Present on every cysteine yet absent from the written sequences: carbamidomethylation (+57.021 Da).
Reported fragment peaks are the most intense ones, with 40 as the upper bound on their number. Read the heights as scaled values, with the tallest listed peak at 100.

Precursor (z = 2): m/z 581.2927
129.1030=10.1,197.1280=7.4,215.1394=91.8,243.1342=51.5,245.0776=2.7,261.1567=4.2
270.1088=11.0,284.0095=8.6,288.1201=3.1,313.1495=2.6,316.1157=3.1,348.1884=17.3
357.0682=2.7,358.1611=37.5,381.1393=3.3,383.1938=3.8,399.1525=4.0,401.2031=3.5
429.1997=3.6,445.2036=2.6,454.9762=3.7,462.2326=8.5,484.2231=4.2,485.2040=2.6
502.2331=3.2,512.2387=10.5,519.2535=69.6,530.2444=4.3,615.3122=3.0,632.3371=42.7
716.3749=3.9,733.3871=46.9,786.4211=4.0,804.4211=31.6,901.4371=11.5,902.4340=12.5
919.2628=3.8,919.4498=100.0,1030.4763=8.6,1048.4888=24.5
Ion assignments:
261.1567	y2 +NK
348.1884	y3 +S
462.2326	y4 +N
519.2535	y5 +G
632.3371	y6 +I
733.3871	y7 +T
804.4211	y8 +A
919.4498	y9 +D
1048.4888	y10 +E
243.1342	b2 +LE
358.1611	b3 +D
429.1997	b4 +A
530.2444	b5 +T
901.4371	b9
129.1030	y1-H2O
445.2036	y4-NH3
502.2331	y5-NH3
615.3122	y6-NH3
786.4211	y8-H2O
902.4340	y9-NH3
1030.4763	y10-H2O
512.2387	b5-H2O
215.1394	a2
401.2031	a4
245.0776	int(ED)
270.1088	int(DAT-H2O)
288.1201	int(DAT)
316.1157	int(EDA)
Peptide: LEDATIGNSNK
Conf.: firm
Elemental formula: C47H80N14O20
Cleavages seen: 9 of 10
Species: Homo sapiens
Precursor neutral mass: 1160.571 Da

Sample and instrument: Material from Homo sapiens was analysed. Fragmentation technique: HCD.